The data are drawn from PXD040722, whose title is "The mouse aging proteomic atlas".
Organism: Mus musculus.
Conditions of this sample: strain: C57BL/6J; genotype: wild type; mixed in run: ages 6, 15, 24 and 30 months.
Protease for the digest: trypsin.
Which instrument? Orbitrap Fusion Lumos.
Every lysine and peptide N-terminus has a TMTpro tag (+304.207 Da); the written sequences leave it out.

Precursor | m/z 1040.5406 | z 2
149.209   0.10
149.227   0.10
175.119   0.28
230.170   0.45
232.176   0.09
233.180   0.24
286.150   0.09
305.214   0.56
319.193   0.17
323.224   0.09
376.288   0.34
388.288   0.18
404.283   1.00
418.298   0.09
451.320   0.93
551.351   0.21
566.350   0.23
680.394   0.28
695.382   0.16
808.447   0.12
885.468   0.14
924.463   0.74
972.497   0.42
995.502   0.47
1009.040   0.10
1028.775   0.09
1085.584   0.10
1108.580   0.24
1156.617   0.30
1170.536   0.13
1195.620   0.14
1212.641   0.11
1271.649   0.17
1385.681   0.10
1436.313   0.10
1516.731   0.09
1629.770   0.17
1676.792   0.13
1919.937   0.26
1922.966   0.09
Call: VFEEDALSW[Trp->Kynurenin]EDK
Certainty: fairly confident
Theoretical neutral mass: 2079.0657 Da
Mass error: +0.4 ppm
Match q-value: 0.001
Protein: Cytoplasmic dynein 1 heavy chain 1 (Dync1h1, Q9JHU4)
Protein's organism: Mus musculus
Neutral mass: 2079.067 Da
Order not fixed by the main ion series: none
Labelled peaks:
451.32,y1 +K
566.35,y2 +D
695.38,y3 +E
885.47,y4 +W[Trp->Kynurenin]
972.50,y5 +S
1085.58,y6 +L
1156.62,y7 +A
1271.65,y8 +D
1676.79,y11 +FEE
404.28,b1 +V
551.35,b2 +F
680.39,b3 +E
924.46,b5 +ED
995.50,b6 +A
1108.58,b7 +L
1195.62,b8 +S
1385.68,b9 +W[Trp->Kynurenin]
1629.77,b11 +ED
376.29,a1
305.21,cleaved tag